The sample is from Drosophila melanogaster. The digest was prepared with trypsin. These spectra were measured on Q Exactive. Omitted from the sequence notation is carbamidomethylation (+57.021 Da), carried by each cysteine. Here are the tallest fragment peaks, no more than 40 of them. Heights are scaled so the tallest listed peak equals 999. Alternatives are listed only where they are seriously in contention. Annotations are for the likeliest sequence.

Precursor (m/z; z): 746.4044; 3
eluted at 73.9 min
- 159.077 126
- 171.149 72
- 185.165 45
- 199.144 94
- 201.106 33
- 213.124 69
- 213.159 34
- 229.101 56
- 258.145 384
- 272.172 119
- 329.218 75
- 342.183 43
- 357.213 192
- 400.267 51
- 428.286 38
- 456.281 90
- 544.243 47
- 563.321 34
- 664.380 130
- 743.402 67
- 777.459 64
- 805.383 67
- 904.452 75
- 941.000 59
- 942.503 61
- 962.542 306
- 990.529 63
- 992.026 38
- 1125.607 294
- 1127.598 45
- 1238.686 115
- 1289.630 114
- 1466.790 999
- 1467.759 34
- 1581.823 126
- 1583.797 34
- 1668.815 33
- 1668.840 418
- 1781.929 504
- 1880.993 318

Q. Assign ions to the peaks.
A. 159.077 b2, 171.149 internal-VV-CO, 185.165 internal-VI-CO, 199.144 internal-VV, 201.106 internal-PM-CO, 213.159 internal-VI, 229.101 internal-PM, 258.145 b3, 272.172 y2, 329.218 a4, 342.183 internal-PML, 357.213 b4, 400.267 y3, 428.286 a5, 456.281 b5, 664.380 y5, 777.459 y6, 941.000 y16^2, 962.542 y8, 990.529 y17^2, 1125.607 y9, 1238.686 y10, 1466.790 y12, 1581.823 y13, 1668.840 y14, 1781.929 y15, 1880.993 y16

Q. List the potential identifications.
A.
* TGVVVISDPMLYGQITYKPR: 0.99

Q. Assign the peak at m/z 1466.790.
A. m/z 1466.790 is due to y12, that is, the last 12 residues (PMLYGQITYKPR), charge 1+.

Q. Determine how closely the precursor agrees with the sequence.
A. The calculated m/z equals 746.4048; accordingly, the error equals -0.5 ppm.

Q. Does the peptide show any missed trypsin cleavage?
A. No.

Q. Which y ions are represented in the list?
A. y2, y3, y5, y6, y8, y9, y10, y12, y13, y14, y15, y16 and y17.